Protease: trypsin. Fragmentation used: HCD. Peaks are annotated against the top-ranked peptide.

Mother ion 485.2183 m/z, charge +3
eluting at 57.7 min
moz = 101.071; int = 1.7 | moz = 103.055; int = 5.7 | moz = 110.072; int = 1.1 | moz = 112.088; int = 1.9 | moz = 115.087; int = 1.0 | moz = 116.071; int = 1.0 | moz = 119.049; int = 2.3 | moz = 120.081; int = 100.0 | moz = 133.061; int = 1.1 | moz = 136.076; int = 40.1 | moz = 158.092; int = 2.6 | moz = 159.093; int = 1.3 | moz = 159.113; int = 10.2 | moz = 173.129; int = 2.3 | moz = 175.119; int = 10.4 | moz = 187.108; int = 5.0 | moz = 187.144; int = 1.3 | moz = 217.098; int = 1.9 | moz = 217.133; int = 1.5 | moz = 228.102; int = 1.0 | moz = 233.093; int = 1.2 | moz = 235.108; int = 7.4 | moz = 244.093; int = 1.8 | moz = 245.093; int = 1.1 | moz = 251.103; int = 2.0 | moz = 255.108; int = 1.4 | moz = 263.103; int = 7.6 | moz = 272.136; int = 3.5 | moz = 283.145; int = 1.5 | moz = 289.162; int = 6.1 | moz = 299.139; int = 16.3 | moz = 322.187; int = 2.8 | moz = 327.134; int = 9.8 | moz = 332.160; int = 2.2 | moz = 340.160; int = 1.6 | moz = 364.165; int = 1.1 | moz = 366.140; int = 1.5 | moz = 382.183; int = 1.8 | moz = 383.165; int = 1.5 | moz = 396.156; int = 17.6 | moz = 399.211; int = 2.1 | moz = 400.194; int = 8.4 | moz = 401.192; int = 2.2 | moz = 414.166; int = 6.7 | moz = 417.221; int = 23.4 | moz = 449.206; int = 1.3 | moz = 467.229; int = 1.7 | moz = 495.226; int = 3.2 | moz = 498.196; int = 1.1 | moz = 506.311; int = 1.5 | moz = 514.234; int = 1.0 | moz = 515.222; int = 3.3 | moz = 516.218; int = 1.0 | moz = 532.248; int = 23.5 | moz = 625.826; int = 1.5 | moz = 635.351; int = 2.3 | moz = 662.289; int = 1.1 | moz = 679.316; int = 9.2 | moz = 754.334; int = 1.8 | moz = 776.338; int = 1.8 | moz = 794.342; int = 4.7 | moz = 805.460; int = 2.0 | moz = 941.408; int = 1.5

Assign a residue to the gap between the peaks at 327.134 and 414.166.
Subtraction gives 87.032, which matches the residue mass of serine (S) (87.032).

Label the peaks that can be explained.
120.081 [imm F]; 136.076 [imm Y]; 532.248 [y4]; 417.221 [y3]; 396.156 [b3-H2O]; 299.139 [a2]; 175.119 [y1]; 159.113 [internal-SV-CO]; 327.134 [b2]; 679.316 [y5]; 400.194 [y3-NH3]; 263.103 [internal-FD]; 235.108 [internal-FD-CO]; 414.166 [b3]; 289.162 [y2]; 187.108 [internal-SV]; 794.342 [y6]; 272.136 [y2-NH3]; 515.222 [y4-NH3]; 495.226 [b4-H2O]; 158.092 [y1-NH3]; 399.211 [y3-H2O]; 251.103 [internal-YS]; 112.088 [imm R-NH3]; 776.338 [y6-H2O]; 244.093 [internal-DQ]; 101.071 [imm Q]; 340.160 [y5 2+]; 941.408 [y7]; 449.206 [internal-SVFD]; 233.093 [internal-YS-H2O]; 662.289 [y5-NH3]; 514.234 [y4-H2O]

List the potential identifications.
YYSVFDFDQNR
Confidence: 99%

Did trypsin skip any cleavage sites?
None present.

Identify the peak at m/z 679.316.
The peak at m/z 679.316 is the ion y5, which here means the last 5 residues (FDQNR), charge 1+.